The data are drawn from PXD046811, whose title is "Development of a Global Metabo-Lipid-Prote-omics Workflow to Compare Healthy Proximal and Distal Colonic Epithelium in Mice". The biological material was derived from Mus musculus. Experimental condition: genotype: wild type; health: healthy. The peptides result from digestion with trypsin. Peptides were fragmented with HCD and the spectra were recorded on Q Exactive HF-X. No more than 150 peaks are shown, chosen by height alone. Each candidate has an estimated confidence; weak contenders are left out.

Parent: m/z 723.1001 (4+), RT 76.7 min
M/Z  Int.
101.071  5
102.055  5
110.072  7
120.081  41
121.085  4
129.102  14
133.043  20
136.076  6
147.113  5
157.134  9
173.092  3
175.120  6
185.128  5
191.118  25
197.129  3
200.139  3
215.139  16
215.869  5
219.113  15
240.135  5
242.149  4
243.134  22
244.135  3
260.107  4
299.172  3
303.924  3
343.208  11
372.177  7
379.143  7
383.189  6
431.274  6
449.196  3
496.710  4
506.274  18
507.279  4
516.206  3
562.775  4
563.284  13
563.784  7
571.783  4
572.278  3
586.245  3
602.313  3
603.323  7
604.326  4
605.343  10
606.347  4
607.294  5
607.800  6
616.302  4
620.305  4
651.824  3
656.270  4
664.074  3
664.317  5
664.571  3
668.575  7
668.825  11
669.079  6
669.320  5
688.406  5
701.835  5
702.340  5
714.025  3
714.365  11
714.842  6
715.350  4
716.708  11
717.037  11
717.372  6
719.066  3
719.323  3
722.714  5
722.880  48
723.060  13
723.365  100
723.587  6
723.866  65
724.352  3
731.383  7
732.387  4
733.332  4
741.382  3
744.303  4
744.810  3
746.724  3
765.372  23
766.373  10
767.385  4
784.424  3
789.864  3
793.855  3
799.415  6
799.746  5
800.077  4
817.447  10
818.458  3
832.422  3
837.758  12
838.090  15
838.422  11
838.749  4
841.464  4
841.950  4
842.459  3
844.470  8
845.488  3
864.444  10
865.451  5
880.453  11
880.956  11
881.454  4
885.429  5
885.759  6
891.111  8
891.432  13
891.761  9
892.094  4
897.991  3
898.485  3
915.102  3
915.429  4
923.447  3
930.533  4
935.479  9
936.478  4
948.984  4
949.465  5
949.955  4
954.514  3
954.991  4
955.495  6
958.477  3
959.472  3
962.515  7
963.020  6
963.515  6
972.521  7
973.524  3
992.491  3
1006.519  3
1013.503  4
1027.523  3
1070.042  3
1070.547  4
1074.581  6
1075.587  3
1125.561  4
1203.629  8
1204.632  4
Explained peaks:
147.113 y1 +K
431.274 y3 +QR
603.323 y5 +GD
731.383 y6 +Q
844.470 y7 +L
972.521 y8 +Q
880.453 y15(2+)
948.984 y16(2+) +H
1013.503 y17(2+) +E
1070.042 y18(2+) +I
746.724 y19(3+) +V
799.415 y21(3+) +GT
837.758 y22(3+) +N[+0.9840]
891.111 y23(3+) +C[+57.0215]
668.575 y23(4+)
219.113 b2 +FA
379.143 b3 +C[+57.0215]
915.102 b24(3+)
129.102 y1-18
954.514 y8-18
955.495 y8-17
191.118 a2
299.172 internal LQG
101.071 Imm-Q
102.055 Imm-E
110.072 Imm-H
120.081 Imm-F
133.043 Imm-C(cam)
136.076 Imm-Y
121.085 Imm-F iso1
604.326 y5 iso1
668.825 y23(4+) iso1
669.079 y23(4+) iso2
732.387 y6 iso1
799.746 y21(3+) iso1
800.077 y21(3+) iso2
838.090 y22(3+) iso1
838.422 y22(3+) iso2
880.956 y15(2+) iso1
881.454 y15(2+) iso2
915.429 b24(3+) iso1
973.524 y8 iso1
1070.547 y18(2+) iso1
Interpretation: FAC[+57.0215]N[+0.9840]GTVIEHPEYGEVIQLQGDQRK
Reliability: high
Close rivals: none in contention
Bond coverage: 14 of 24
Neutral mass: 2888.371 Da